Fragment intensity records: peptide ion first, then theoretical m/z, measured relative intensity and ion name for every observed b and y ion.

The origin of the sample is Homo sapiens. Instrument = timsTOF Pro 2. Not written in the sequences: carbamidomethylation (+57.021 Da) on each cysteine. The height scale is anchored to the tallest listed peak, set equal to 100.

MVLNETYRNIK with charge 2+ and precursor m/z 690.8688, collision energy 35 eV
231.116 100 b2
530.341 85 y4
693.404 58 y5
794.452 34 y6
923.495 78 y7
1037.537 93 y8
1150.621 47 y9
1234.625 44 b10
1249.690 55 y10

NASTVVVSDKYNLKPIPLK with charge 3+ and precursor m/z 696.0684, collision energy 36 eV
357.250 64 y3
461.808 38 y8++
470.334 46 y4
473.235 38 b5
567.386 33 y5
572.304 27 b6
607.387 43 y10++
664.900 46 y11++
695.481 35 y6
696.362 54 b13++
708.417 53 y12++
757.951 75 y13++
807.485 100 y14++
808.565 28 y7
857.019 43 y15++
907.543 59 y16++
922.608 31 y8
951.059 84 y17++
970.546 34 b18++
986.578 37 y18++
1085.672 7 y9
1164.589 3 b11
1213.767 13 y10
1328.794 3 y11
1415.826 21 y12

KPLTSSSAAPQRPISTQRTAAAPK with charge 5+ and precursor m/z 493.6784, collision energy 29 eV
226.155 39 b2
244.166 46 y2
315.203 61 y3
339.239 24 b3
386.240 37 y4
440.287 49 b4
527.319 69 b5
614.351 41 b6
620.854 53 y12++
701.383 100 b7
714.426 36 y7
761.423 33 b15++
762.934 43 y14++
772.420 36 b8
811.460 64 y15++
811.947 18 b16++
843.457 31 b9
846.979 51 y16++
969.529 4 y19++
1013.045 19 y20++